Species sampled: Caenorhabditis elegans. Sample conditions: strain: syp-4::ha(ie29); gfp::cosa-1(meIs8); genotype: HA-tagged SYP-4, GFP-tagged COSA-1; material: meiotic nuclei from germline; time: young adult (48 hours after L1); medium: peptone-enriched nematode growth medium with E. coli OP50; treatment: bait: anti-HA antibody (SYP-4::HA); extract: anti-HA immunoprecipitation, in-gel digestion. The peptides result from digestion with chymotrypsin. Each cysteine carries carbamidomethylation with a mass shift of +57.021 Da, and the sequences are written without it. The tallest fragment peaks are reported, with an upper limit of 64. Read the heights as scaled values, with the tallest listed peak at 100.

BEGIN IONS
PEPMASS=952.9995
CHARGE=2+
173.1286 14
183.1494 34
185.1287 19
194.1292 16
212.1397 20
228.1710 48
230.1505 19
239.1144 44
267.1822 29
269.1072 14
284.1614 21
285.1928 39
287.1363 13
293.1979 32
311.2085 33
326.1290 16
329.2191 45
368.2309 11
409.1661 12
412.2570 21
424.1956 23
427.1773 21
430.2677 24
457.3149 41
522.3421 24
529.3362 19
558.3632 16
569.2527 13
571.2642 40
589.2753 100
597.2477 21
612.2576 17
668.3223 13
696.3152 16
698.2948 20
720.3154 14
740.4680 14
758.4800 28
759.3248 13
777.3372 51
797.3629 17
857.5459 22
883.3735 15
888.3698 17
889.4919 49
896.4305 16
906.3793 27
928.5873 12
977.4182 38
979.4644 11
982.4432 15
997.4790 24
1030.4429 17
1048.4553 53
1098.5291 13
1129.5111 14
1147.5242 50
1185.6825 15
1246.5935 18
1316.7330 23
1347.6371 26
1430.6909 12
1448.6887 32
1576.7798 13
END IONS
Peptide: KTVKTTVVAAEGMHTGQF (confidence 98%)
Modified residues: none
Formula: C83H137N23O26S
Monoisotopic mass: 1903.9826 Da
Error: +1.0 ppm
Intensity explained: 65%
Protein: Large ribosomal subunit protein uL2 (rpl-8, Q9XVF7)
Neutral mass: 1903.984 Da
Order not fixed by the main ion series: K1-T2, H14-F18
Identified fragments:
212.1397,b2-H2O
228.1710,int VK
230.1505,b2
239.1144,int HT
269.1072,int MH
287.1363,int TGQ
311.2085,b3-H2O
326.1290,int GMH
329.2191,b3
424.1956,int HTGQ
427.1773,int GMHT
430.2677,int TVKT
457.3149,b4
558.3632,b5
571.2642,y5-H2O
589.2753,y5
720.3154,y6
740.4680,b7-H2O
758.4800,b7
759.3248,y7-H2O
777.3372,y7
857.5459,b8
888.3698,y8-H2O
906.3793,y8
928.5873,b9
977.4182,y9
1030.4429,y10-H2O
1048.4553,y10
1129.5111,y11-H2O
1147.5242,y11
1185.6825,b12
1246.5935,y12
1316.7330,b13
1347.6371,y13
1430.6909,y14-H2O
1448.6887,y14
1576.7798,y15